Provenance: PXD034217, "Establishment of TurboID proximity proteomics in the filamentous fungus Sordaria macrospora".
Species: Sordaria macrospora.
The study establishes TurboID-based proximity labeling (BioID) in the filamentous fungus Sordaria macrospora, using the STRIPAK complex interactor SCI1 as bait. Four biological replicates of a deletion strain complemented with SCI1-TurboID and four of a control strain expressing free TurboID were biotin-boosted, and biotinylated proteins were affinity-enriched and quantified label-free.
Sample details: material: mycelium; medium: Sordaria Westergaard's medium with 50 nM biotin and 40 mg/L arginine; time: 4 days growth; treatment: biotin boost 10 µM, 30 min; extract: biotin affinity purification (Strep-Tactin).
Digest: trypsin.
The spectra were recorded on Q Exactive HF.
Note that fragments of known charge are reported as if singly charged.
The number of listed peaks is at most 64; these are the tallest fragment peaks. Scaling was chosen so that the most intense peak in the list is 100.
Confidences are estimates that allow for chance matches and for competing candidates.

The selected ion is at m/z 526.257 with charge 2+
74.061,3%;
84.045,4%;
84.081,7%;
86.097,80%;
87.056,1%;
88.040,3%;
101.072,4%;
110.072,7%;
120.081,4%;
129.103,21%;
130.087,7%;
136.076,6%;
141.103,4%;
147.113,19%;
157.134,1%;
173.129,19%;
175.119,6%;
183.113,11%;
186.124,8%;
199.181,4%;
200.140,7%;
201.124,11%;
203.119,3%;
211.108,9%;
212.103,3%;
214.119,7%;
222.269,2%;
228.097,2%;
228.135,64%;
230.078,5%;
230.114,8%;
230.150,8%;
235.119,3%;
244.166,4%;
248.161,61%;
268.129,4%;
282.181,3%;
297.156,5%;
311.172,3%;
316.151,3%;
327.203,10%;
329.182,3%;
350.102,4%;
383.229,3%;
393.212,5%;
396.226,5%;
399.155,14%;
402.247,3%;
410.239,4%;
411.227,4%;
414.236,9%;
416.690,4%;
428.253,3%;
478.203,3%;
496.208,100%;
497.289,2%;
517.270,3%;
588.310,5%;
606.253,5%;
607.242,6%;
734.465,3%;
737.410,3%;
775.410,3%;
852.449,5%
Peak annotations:
74.06  T immonium
84.05  Q-NH3 immonium
84.08  K-NH3 immonium
86.10  L/I immonium
87.06  N immonium
101.07  Q immonium
129.10  y1-H2O
130.09  y1-NH3
147.11  y1
173.13  internal VT-CO
183.11  internal VT-H2O
186.12  internal NV-CO
200.14  a2
201.12  internal VT
211.11  b2-NH3
212.10  internal TQ-H2O
214.12  internal NV
228.14  b2
230.11  internal TQ
230.15  y2-H2O
248.16  y2
311.17  internal VTQ-H2O
327.20  b3
329.18  internal VTQ
350.10  internal PC[Trioxidation]T
399.16  y3
410.24  b4-H2O
411.23  b4-NH3
428.25  b4
496.21  y4
606.25  y5-H2O
607.24  y5-NH3
Best candidate: INVTQPC[Trioxidation]TK (90%)
Modifications: trioxidation on C7 | Formula: C42H74N12O17S | Bond coverage: 7 of 8 | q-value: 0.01 | Source protein: Pyruvate carboxylase (SMACR_05967, A0A8S8ZUM7) | Residues the ladder does not order: I1-N2